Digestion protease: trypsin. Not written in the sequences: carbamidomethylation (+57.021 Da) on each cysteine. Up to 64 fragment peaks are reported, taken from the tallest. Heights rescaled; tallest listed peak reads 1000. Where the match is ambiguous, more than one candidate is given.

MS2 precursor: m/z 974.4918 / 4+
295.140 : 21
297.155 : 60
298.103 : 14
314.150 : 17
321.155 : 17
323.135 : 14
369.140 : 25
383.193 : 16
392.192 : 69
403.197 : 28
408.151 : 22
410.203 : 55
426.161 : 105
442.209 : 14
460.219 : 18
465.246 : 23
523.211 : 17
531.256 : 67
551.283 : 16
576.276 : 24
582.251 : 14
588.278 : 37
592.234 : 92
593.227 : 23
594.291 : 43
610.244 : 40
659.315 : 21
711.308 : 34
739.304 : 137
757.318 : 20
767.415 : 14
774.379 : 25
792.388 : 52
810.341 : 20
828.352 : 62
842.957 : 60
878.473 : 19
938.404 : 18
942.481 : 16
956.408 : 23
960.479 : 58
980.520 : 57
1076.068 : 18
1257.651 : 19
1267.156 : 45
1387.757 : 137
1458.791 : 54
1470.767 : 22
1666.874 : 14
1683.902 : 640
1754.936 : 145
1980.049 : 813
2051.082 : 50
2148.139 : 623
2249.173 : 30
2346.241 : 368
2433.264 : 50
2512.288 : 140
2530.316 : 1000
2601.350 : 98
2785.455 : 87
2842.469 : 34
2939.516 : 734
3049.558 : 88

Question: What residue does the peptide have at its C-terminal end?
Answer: That is arginine (R).

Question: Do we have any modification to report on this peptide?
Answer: Yes. To report: cyclisation to pyroglutamate on the N-terminus.

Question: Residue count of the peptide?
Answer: 40 residues long.

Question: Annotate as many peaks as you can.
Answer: int. AQP (297.155); b3 (298.103); b4 (369.140); int. PSPT (383.193); int. PSFA (403.197); b5-H2O (408.151); int. PGPSA (410.203); b5 (426.161); int. PAPQA (465.246); b6 (523.211); int. PSFAQ (531.256); int. PSPTPA (551.283); a7 (582.251); b7-H2O (592.234); b7 (610.244); b8-H2O (739.304); b8 (757.318); y7 (767.415); b9-H2O (810.341); b9 (828.352); b10-H2O (938.404); b10 (956.408); y30+++ (980.520); y13 (1387.757); y14 (1458.791); y16-NH3 (1666.874); y16 (1683.902); y17 (1754.936); y19 (1980.049); y20 (2051.082); y21 (2148.139); y22 (2249.173); y23 (2346.241); y24 (2433.264); y25 (2530.316); y26 (2601.350); y28 (2785.455); y29 (2842.469); y30 (2939.516); y31-H2O (3049.558)

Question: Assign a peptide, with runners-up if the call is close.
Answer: [Gln->pyro-Glu]-QGEAGPSFAQPGPSAPSPTPAPQAPQAPPAQARPQAPQAR (very high)

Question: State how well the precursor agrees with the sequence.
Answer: The computed m/z is 974.4872; the error is therefore +4.7 ppm.

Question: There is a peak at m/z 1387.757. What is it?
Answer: That's y13 at m/z 1387.757, in other words the last 13 residues (PPAQARPQAPQAR), charge 1+.